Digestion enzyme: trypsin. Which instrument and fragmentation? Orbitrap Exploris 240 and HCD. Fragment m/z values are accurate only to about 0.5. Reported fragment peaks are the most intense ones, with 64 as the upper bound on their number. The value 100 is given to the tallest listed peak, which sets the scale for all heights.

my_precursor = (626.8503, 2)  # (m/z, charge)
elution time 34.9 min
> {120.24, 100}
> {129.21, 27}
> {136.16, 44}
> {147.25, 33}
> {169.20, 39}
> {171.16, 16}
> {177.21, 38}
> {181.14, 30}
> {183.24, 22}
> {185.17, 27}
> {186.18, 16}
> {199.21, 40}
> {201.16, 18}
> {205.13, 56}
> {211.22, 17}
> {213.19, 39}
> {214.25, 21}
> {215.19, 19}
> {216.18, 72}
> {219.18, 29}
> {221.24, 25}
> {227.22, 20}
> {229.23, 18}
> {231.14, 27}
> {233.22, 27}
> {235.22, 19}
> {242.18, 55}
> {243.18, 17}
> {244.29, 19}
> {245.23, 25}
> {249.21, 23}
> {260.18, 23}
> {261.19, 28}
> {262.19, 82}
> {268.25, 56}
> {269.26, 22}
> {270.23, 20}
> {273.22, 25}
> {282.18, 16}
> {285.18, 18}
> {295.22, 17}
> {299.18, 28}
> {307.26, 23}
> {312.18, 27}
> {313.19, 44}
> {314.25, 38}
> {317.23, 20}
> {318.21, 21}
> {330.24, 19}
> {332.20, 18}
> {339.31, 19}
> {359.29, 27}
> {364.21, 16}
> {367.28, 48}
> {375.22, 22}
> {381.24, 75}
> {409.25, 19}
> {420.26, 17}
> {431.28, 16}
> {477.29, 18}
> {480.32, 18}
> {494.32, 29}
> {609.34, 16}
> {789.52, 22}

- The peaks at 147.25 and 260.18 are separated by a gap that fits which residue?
  The spacing of 112.93 matches leucine or isoleucine (L/I), whose residue mass is 113.08.

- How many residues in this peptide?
  Its length is 11 residues.

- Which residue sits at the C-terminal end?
  It is lysine (K).

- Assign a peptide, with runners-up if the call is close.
  SQTFYPAVVLK [99%]

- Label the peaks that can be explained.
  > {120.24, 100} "imm F"
> {129.21, 27} "y1-H2O"
> {136.16, 44} "imm Y"
> {147.25, 33} "y1"
> {169.20, 39} "?"
> {171.16, 16} "?"
> {177.21, 38} "?"
> {181.14, 30} "?"
> {183.24, 22} "?"
> {185.17, 27} "?"
> {186.18, 16} "?"
> {199.21, 40} "b2-NH3"
> {201.16, 18} "?"
> {205.13, 56} "?"
> {211.22, 17} "?"
> {213.19, 39} "?"
> {214.25, 21} "?"
> {215.19, 19} "?"
> {216.18, 72} "b2"
> {219.18, 29} "?"
> {221.24, 25} "?"
> {227.22, 20} "?"
> {229.23, 18} "?"
> {231.14, 27} "?"
> {233.22, 27} "?"
> {235.22, 19} "?"
> {242.18, 55} "y2-H2O"
> {243.18, 17} "?"
> {244.29, 19} "?"
> {245.23, 25} "?"
> {249.21, 23} "?"
> {260.18, 23} "y2"
> {261.19, 28} "?"
> {262.19, 82} "?"
> {268.25, 56} "?"
> {269.26, 22} "?"
> {270.23, 20} "?"
> {273.22, 25} "?"
> {282.18, 16} "?"
> {285.18, 18} "?"
> {295.22, 17} "?"
> {299.18, 28} "b3-H2O"
> {307.26, 23} "?"
> {312.18, 27} "?"
> {313.19, 44} "?"
> {314.25, 38} "?"
> {317.23, 20} "b3"
> {318.21, 21} "?"
> {330.24, 19} "?"
> {332.20, 18} "?"
> {339.31, 19} "?"
> {359.29, 27} "y3"
> {364.21, 16} "?"
> {367.28, 48} "?"
> {375.22, 22} "?"
> {381.24, 75} "?"
> {409.25, 19} "?"
> {420.26, 17} "?"
> {431.28, 16} "?"
> {477.29, 18} "?"
> {480.32, 18} "?"
> {494.32, 29} "?"
> {609.34, 16} "?"
> {789.52, 22} "y7"

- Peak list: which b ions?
  b2 and b3.

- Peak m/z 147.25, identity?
  The ion observed at m/z 147.25 is y1. It represents the last residue (K), charge 1+.

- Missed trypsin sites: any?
  No, none.

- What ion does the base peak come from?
  Peak m/z 120.24 -> imm F: the immonium ion of phenylalanine.